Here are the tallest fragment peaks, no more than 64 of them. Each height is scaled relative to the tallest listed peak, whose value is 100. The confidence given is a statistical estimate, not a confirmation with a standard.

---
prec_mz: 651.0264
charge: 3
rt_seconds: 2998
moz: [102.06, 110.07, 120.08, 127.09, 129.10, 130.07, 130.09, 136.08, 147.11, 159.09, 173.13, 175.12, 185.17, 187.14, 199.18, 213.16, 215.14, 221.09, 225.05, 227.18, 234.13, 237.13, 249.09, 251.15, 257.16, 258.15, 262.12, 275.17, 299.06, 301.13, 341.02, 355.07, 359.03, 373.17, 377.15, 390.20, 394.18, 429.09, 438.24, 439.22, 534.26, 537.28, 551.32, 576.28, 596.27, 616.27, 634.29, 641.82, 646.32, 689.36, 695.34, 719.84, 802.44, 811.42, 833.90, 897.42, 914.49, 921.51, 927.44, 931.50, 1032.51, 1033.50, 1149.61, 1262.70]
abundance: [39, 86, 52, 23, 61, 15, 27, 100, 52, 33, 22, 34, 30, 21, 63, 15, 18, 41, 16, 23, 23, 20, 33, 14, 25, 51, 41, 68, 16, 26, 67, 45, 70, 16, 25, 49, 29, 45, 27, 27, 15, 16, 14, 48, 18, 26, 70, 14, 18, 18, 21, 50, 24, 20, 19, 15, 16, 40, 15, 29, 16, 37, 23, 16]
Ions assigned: 147.11: y1+ +K, 439.22: y3+ +YE, 576.28: y4+ +H, 689.36: y5+ +I, 802.44: y6+ +L, 931.50: y7+ +E, 227.18: b2+ +IL, 921.51: b8+, 1149.61: b10+ +VE, 1262.70: b11+ +L, 129.10: y1-H2O+, 130.09: y1-NH3+, 258.15: y2-H2O+, 199.18: a2+, 102.06: imm. E, 110.07: imm. H, 136.08: imm. Y
Top candidate: ILVHTIEDVELIHYEK, firm, 99%
Molecular formula: C90H143N21O27
Mass error: +5.7 ppm
Intensity explained: 35%
Bond coverage: 8 of 15
Species: Saccharomyces cerevisiae
Precursor neutral mass: 1950.057 Da
Order taken from the database: V3-D8, Y14-E15

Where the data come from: Sampled organism(s): Saccharomyces cerevisiae. Experimental condition: material: mitochondria; genotype: fmp40 deletion; method: Orbitrap Exploris 480, DDA positive mode. Digestion of the proteins employed trypsin. Precursors were fragmented using HCD.